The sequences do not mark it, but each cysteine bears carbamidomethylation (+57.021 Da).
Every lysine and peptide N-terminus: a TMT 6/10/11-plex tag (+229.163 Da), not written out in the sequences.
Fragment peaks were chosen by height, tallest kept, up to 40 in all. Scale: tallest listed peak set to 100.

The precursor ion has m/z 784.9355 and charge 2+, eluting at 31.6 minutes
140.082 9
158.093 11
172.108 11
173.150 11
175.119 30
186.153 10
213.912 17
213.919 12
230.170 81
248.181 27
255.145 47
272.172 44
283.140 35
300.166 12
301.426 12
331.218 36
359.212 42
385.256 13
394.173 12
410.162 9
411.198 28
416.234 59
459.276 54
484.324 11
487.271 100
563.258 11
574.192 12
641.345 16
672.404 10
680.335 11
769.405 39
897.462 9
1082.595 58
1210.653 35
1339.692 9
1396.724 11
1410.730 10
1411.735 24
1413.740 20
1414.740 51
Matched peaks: 175.119 -> y1 +R, 272.172 -> y2 +P, 385.256 -> y3 +L, 484.324 -> y4 +V, 672.404 -> y6 +ST, 1082.595 -> y10, 1210.653 -> y12 +GA, 359.212 -> b1 +E, 416.234 -> b2 +G, 487.271 -> b3 +A, 641.345 -> b5 +PG, 769.405 -> b6 +Q, 897.462 -> b7 +Q, 158.093 -> y1-NH3, 255.145 -> y2-NH3, 331.218 -> a1, 459.276 -> a3, 283.140 -> internal-PGQ, 411.198 -> internal-PGQQ, 230.170 -> cleaved tag
Assignment: EGAPGQQSTVLPR
Confidence: 0.99
Formula: C64[13C]4H114N19[15N]O22 | Protein's organism: Mus musculus | Neutral mass: 1567.856 Da | Order not shown by the fragments: P4-G5, S8-T9

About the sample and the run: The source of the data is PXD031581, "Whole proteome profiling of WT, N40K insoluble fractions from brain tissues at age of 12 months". Organism(s): Mus musculus. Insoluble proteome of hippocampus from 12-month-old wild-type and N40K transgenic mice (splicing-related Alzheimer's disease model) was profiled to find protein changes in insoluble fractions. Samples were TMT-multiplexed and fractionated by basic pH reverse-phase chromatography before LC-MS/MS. Conditions of this sample: run type: fraction series; material: hippocampus; time: 12 months of age; extract: RIPA-insoluble fraction (8 M urea, 2% SDS); tmt mix: wild type and N40K transgenic; fraction: 25. The proteins underwent trypsin digestion. The fragmentation method was HCD, and the measurements were made on Q Exactive HF.